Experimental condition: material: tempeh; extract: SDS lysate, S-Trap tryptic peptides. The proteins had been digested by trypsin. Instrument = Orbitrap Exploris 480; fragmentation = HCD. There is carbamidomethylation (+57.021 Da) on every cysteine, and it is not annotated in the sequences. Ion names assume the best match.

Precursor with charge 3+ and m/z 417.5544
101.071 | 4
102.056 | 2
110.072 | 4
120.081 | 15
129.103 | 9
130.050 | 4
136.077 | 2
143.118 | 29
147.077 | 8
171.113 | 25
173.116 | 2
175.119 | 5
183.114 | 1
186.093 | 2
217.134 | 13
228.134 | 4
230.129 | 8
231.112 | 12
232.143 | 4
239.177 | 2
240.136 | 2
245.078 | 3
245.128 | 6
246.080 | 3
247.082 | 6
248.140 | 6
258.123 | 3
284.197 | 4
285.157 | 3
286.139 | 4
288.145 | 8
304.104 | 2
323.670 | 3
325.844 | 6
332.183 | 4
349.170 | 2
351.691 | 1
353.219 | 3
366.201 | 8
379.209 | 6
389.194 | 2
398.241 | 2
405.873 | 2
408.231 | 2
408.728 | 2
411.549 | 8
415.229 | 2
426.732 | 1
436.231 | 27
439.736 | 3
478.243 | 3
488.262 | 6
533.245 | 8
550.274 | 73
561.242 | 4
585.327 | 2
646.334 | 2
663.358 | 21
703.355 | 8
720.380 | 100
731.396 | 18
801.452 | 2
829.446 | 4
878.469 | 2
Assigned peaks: y1 +Q at 147.08, y4 +PPH at 478.24, y6 +PR at 731.40, y6^2 at 366.20, y7 +F at 878.47, y7^2 at 439.74, y8^2 +P at 488.26, y8^3 at 325.84, y1-17 at 130.05, y4-17^2 at 231.11, b2-18 at 258.12, b7-18^2 at 426.73, a1 at 101.07, a2 at 248.14, parent-18^3 at 411.55, H immonium at 110.07, F immonium at 120.08
Match: QFPFPRPPHQ
Est. probability: 99%
Modifications: none
Molecular formula: C60H83N17O13
Matched intensity: 21%
Bonds covered: 5 of 9
Specificity: one end was not made by the enzyme